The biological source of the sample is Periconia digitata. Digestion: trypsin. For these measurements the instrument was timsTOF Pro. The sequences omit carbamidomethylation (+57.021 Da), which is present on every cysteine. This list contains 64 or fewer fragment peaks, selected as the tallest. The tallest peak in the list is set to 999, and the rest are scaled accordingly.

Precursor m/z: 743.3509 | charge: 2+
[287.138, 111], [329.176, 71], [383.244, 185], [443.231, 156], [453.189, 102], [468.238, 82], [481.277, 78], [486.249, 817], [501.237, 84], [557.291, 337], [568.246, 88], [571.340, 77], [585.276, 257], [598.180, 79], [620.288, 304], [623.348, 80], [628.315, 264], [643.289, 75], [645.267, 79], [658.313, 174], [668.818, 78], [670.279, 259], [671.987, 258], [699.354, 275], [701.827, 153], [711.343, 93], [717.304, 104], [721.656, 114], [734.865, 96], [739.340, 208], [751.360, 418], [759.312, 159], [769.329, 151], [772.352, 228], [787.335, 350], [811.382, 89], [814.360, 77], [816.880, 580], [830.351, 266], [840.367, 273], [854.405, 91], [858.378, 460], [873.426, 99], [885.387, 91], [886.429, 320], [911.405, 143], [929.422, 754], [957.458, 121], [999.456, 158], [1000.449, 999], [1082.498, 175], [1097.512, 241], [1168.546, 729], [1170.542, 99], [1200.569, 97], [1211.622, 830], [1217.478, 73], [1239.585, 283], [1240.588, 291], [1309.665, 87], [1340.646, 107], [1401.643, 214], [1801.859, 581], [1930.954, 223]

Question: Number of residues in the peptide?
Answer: Peptide length = 16 residues.

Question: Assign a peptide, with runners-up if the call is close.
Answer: VEAETDAAAAAPAAVE
Probability correct: 99%

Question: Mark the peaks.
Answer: y(5)-18 at 468.238, y(5) at 486.249, y(6) at 557.291, y(7) at 628.315, b(6) at 645.267, y(8) at 699.354, b(8)-18 at 769.329, b(8) at 787.335, b(9)-18 at 840.367, b(9) at 858.378, b(10)-18 at 911.405, b(10) at 929.422, b(11) at 1000.449, b(12) at 1097.512, b(13) at 1168.546, b(14) at 1239.585, b(14) 13C at 1240.588

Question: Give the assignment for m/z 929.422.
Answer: The signal at m/z 929.422 is annotated b(10): the first 10 residues (VEAETDAAAA), charge 1+.